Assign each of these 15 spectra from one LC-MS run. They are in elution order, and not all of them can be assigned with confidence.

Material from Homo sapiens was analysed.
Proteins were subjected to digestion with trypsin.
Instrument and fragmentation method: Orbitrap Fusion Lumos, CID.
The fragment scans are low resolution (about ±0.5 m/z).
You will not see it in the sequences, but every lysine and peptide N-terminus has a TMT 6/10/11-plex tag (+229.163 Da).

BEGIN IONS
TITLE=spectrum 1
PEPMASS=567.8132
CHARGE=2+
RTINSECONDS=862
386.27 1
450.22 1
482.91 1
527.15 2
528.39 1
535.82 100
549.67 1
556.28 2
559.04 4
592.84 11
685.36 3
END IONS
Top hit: NLVEM(ox)QR
Reliability: good, 90%
Alternative assignments: none
Assigned peaks: 450.22 y3, 556.28 b3, 685.36 b4, 559.04 parent-H2O++

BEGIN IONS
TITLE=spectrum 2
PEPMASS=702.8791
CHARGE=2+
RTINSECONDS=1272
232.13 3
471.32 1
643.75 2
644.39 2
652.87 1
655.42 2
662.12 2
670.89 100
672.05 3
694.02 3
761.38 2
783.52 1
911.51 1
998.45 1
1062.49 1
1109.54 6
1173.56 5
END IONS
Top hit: LQALQQM(ox)DGR
Reliability: good, 90%
Alternative assignments: none
Assigned peaks: 232.13 y2, 471.32 b2, 655.42 b4, 783.52 b5, 911.51 b6, 1173.56 b8, 694.02 parent-H2O++

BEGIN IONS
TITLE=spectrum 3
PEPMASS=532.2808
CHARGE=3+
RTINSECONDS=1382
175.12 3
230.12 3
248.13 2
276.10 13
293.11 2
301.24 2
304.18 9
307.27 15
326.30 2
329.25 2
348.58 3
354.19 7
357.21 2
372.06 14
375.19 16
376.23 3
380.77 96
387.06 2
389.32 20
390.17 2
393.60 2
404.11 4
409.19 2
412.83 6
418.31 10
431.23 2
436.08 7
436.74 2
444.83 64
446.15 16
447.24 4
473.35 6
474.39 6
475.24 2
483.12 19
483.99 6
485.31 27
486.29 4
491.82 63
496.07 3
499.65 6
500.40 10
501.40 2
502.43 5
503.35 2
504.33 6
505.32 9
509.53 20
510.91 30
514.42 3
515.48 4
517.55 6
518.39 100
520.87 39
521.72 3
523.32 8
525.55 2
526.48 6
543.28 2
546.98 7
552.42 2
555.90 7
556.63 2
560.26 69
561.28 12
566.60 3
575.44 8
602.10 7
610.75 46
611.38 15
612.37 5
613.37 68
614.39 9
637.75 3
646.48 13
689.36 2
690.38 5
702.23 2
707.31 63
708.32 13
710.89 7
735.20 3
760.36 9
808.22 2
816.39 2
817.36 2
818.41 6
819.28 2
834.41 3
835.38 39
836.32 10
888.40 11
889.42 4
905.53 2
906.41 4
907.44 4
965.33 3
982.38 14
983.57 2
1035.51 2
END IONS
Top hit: AALQM(ox)QFNAAER
Reliability: firm, 99%
Alternative assignments: none
Assigned peaks: 175.12 y1, 304.18 y2, 375.19 y3, 446.15 y4, 560.26 y5, 707.31 y6, 835.38 y7, 418.31 y7++, 982.38 y8, 491.82 y8++, 555.90 y9++, 485.31 b3, 613.37 b4, 307.27 b4++, 760.36 b5, 380.77 b5++, 888.40 b6, 444.83 b6++, 1035.51 b7, 518.39 b7++, 575.44 b8++, 610.75 b9++, 646.48 b10++, 710.89 b11++, 689.36 y6-H2O, 509.53 b7-H2O++, 376.23 y3 13C, 447.24 y4 13C, 486.29 b3 13C, 561.28 y5 13C, 614.39 b4 13C, 708.32 y6 13C, 836.32 y7 13C, 889.42 b6 13C, 983.57 y8 13C

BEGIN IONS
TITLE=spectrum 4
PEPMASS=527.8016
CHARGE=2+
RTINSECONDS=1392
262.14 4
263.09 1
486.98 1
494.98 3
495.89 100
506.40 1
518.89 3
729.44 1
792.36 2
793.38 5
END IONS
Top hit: YLLM(ox)GGR
Reliability: tentative, 60%
Alternative assignments: something unlisted - tentative, 40%
Assigned peaks: 506.40 b2, 518.89 parent-H2O++

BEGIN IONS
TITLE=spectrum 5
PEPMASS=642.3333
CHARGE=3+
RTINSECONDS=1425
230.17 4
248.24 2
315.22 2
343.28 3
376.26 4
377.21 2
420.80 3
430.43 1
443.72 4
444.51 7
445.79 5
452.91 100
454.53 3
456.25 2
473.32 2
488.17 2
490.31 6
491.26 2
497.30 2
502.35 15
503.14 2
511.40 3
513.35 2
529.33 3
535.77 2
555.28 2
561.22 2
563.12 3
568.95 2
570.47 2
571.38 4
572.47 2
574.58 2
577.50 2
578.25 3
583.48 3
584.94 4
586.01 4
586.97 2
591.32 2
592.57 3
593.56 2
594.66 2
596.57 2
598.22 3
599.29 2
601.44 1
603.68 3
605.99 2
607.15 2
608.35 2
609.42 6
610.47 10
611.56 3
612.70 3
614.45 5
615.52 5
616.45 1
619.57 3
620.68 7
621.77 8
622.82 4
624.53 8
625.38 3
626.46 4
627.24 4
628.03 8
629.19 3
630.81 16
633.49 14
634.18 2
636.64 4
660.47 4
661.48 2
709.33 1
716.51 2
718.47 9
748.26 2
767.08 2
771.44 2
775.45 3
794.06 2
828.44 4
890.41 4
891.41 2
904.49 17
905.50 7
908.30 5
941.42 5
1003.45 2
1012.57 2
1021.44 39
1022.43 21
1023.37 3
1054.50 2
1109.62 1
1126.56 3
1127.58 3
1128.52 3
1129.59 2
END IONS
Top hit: EAEM(ox)DSIPM(ox)GLNK
Reliability: firm, 99%
Alternative assignments: none
Assigned peaks: 376.26 y1, 490.31 y2, 660.47 y4, 904.49 y6, 452.91 y6++, 610.47 y9++, 908.30 b6, 1021.44 b7, 633.49 b9++, 718.47 b11++, 890.41 b6-H2O, 502.35 b7-H2O++, 624.53 b9-H2O++, 377.21 y1 13C, 491.26 y2 13C, 661.48 y4 13C, 891.41 b6-H2O 13C, 905.50 y6 13C, 1022.43 b7 13C

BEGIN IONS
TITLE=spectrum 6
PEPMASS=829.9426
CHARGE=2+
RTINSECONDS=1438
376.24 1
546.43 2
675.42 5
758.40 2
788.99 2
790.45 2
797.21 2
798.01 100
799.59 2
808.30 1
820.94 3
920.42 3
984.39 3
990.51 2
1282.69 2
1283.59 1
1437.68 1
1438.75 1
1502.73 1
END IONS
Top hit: M(ox)YETVDEGLK
Reliability: good, 90%
Alternative assignments: none
Assigned peaks: 376.24 y1, 546.43 y3, 675.42 y4, 790.45 y5, 1282.69 y9, 984.39 b6, 1283.59 b9, 820.94 parent-H2O++

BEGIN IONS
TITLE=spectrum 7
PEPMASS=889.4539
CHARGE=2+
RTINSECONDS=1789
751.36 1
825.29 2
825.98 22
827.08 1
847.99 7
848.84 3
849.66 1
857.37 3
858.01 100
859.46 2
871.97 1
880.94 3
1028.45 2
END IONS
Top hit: YM(ox)VWSDEM(ox)VK
Reliability: tentative, 60%
Alternative assignments: something unlisted - tentative, 40%
Assigned peaks: 825.29 b4

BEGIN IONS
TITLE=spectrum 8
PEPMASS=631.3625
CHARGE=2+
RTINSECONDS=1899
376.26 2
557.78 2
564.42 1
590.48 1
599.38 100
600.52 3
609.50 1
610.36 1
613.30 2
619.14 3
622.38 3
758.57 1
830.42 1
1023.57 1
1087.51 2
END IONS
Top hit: LM(ox)NLLQER
Reliability: good, 90%
Alternative assignments: none
Assigned peaks: 622.38 parent-H2O++

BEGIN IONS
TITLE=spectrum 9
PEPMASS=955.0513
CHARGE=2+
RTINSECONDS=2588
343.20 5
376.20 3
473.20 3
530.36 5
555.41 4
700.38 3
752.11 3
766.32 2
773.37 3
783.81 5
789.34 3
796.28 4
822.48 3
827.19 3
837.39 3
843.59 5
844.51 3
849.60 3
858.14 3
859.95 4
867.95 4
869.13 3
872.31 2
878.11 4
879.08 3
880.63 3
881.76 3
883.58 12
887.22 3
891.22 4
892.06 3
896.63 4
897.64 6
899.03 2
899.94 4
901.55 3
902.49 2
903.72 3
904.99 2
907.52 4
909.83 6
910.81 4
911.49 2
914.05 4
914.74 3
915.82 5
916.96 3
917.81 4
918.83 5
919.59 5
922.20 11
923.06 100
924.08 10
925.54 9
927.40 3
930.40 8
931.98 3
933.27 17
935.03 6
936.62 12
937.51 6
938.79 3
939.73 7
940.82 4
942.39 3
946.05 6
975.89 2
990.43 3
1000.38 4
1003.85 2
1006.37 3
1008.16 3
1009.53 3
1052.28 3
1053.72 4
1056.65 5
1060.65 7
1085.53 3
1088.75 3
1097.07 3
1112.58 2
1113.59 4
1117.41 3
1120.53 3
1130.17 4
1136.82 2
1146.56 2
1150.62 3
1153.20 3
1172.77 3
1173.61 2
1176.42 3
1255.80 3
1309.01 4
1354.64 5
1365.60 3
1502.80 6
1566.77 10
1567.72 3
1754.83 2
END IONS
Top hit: IPDVAALSM(ox)GFSVK
Reliability: good, 90%
Alternative assignments: none
Assigned peaks: 376.20 y1, 766.32 y5, 1113.59 y8, 1354.64 y11, 1566.77 y13, 343.20 b1, 555.41 b3, 796.28 b6, 1567.72 y13 13C

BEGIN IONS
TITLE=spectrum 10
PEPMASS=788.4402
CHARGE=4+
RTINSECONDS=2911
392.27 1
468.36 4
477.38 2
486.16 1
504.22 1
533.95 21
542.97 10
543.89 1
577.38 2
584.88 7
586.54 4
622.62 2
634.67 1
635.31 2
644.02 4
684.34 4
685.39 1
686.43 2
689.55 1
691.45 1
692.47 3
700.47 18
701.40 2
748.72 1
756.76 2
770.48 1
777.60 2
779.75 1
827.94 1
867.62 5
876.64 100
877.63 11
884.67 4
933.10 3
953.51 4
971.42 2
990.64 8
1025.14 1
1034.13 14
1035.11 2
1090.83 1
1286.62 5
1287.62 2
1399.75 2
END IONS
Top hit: LLEVVTSISDIPTGIPVHLELASM(ox)TNR
Reliability: firm, 98%
Alternative assignments: none
Assigned peaks: 692.47 y12++, 876.64 y16++, 584.88 y16+++, 990.64 y18++, 1034.13 y19++, 684.34 b4, 542.97 b8++, 700.47 b11++, 953.51 b7-H2O, 533.95 b8-H2O++, 685.39 b4 13C

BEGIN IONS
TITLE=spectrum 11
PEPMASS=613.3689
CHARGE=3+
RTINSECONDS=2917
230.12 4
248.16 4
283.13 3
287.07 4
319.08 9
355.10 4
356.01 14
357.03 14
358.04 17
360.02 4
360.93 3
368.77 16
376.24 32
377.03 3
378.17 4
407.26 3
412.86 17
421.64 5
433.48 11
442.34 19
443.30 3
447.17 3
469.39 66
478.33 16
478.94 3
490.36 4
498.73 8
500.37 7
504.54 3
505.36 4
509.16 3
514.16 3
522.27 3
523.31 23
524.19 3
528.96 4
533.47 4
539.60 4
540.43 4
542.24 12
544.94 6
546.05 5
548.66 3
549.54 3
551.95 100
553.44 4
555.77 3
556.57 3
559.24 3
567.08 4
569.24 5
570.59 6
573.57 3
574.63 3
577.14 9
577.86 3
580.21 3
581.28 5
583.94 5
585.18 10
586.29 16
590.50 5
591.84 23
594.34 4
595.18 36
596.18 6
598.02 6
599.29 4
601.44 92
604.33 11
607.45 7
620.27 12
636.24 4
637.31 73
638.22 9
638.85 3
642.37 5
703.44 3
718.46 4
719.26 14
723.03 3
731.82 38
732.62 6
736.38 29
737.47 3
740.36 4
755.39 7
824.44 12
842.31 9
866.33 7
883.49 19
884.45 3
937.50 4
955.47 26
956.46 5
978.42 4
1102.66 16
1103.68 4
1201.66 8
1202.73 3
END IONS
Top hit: GLEILSLFVNM(ox)K
Reliability: firm, 99%
Alternative assignments: none
Assigned peaks: 376.24 y1, 523.31 y2, 637.31 y3, 319.08 y3++, 736.38 y4, 368.77 y4++, 883.49 y5, 442.34 y5++, 498.73 y6++, 542.24 y7++, 287.07 b1, 642.37 b4, 755.39 b5, 955.47 b7, 478.33 b7++, 1102.66 b8, 551.95 b8++, 1201.66 b9, 601.44 b9++, 731.82 b11++, 620.27 y3-NH3, 824.44 b6-H2O, 412.86 b6-H2O++, 469.39 b7-H2O++, 524.19 y2 13C, 638.22 y3 13C, 884.45 y5 13C, 956.46 b7 13C, 1103.68 b8 13C, 1202.73 b9 13C

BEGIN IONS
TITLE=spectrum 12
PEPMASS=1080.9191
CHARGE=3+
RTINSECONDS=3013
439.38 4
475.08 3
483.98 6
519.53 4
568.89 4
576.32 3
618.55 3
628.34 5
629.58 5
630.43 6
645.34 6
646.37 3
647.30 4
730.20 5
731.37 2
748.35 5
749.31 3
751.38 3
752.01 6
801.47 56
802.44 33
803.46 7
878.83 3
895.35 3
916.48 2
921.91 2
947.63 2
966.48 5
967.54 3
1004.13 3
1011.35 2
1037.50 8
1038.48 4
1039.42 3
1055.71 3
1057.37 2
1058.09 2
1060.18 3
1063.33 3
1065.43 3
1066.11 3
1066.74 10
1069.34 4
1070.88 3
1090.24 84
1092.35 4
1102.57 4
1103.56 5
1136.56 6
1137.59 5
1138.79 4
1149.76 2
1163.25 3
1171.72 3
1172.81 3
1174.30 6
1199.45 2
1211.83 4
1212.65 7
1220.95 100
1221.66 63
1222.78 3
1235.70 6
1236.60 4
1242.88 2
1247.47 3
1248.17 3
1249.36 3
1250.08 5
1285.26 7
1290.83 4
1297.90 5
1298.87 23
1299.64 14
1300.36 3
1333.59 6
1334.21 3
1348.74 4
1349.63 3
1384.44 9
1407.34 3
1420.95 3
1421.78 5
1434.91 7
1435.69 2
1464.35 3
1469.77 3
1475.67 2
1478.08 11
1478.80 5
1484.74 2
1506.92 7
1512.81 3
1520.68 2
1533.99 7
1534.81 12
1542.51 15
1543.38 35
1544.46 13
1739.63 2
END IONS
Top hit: GSTTATFAAVVLYVENERWDGVPFILR
Reliability: firm, 99%
Alternative assignments: none
Assigned peaks: 645.34 y5, 801.47 y7, 916.48 y8, 1478.08 y26++, 576.32 b4, 647.30 b5, 748.35 b6, 895.35 b7, 966.48 b8, 1037.50 b9, 1136.56 b10, 1235.70 b11, 1348.74 b12, 1220.95 b20++, 1298.87 b22++, 646.37 y5 13C, 749.31 b6 13C, 802.44 y7 13C, 967.54 b8 13C, 1038.48 b9 13C, 1137.59 b10 13C, 1236.60 b11 13C, 1349.63 b12 13C

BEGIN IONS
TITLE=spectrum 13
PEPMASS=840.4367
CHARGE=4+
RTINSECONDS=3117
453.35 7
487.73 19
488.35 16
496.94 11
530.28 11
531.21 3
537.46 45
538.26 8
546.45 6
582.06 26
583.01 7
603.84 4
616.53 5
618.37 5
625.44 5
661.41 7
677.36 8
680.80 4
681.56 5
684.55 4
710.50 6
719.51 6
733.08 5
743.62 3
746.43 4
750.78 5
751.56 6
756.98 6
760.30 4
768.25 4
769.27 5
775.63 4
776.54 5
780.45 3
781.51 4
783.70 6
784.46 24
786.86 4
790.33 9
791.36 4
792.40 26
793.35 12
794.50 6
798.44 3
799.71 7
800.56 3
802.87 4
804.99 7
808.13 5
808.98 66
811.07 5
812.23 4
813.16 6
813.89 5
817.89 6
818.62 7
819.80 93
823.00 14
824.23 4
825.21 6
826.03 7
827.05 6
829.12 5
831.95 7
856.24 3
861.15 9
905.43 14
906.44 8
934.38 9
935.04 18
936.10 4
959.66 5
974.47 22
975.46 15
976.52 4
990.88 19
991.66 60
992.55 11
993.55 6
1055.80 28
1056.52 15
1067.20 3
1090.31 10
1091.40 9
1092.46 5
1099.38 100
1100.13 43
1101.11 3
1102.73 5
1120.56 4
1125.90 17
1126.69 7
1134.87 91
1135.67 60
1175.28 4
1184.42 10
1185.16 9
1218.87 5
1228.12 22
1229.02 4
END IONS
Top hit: TAQFDISVASEIM(ox)AVLALTTSLEDM(ox)RER
Reliability: firm, 99%
Alternative assignments: none
Assigned peaks: 861.15 y15++, 934.38 y16++, 990.88 y17++, 1055.80 y18++, 1099.38 y19++, 1134.87 y20++, 1184.42 y21++, 530.28 b3, 677.36 b4, 792.40 b5, 905.43 b6, 496.94 b7++, 974.47 b7-H2O, 531.21 b3 13C, 793.35 b5 13C, 906.44 b6 13C, 975.46 b7-H2O 13C

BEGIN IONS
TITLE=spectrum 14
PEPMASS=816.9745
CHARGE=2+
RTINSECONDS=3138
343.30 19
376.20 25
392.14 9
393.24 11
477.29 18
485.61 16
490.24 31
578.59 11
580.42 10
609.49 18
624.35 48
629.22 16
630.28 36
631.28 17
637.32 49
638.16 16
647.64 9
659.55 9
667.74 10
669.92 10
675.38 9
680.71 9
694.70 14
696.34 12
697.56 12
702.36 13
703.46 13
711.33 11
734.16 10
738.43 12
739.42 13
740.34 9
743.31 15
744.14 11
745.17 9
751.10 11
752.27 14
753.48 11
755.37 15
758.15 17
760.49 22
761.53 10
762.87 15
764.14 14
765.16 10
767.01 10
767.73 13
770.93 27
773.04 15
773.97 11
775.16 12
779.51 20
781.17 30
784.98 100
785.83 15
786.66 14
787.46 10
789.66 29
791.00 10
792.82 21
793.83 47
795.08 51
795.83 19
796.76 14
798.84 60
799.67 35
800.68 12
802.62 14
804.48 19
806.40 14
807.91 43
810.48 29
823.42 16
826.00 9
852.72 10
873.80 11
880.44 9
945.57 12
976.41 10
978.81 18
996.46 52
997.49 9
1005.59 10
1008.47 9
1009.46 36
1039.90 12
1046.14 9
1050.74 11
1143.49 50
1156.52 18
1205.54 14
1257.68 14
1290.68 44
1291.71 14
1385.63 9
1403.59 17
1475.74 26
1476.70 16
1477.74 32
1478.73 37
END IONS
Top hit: LFFWWFTK
Reliability: firm, 99%
Alternative assignments: none
Assigned peaks: 376.20 y1, 477.29 y2, 624.35 y3, 810.48 y4, 996.46 y5, 1143.49 y6, 1290.68 y7, 343.30 b1, 490.24 b2, 637.32 b3, 823.42 b4, 1009.46 b5, 1156.52 b6, 1257.68 b7, 807.91 parent-H2O++, 638.16 b3 13C, 997.49 y5 13C, 1291.71 y7 13C

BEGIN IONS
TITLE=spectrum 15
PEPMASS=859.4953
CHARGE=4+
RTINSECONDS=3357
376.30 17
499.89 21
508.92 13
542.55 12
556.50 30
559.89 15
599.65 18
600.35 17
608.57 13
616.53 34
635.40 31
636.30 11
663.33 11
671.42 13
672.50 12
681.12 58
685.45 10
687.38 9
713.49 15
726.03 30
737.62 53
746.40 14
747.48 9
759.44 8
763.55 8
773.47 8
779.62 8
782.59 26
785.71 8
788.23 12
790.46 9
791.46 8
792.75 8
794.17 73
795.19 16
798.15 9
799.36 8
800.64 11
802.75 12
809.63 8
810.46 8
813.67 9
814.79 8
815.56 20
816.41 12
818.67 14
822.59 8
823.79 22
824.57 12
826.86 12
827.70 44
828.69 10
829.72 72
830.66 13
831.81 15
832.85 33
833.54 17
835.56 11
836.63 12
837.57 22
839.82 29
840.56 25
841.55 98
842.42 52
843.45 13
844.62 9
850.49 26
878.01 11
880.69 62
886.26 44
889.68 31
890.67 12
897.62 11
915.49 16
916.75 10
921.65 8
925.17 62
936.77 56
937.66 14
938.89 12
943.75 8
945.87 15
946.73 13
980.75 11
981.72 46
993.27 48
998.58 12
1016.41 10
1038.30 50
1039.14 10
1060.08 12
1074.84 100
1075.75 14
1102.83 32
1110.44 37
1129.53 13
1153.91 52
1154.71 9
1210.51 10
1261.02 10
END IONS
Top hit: GGVEDEVTLSAYITIALLEIPLTVTHPVVR
Reliability: firm, 99%
Alternative assignments: none
Assigned peaks: 616.53 y11++, 681.12 y12++, 737.62 y13++, 794.17 y14++, 829.72 y15++, 886.26 y16++, 936.77 y17++, 993.27 y18++, 1074.84 y19++, 1110.44 y20++, 1153.91 y21++, 1210.51 y22++, 1261.02 y23++, 687.38 b5, 915.49 b7, 1016.41 b8, 1129.53 b9, 889.68 b15++, 925.17 b16++, 981.72 b17++, 1038.30 b18++, 1102.83 b19++, 880.69 b15-H2O++, 998.58 b8-H2O or y27+++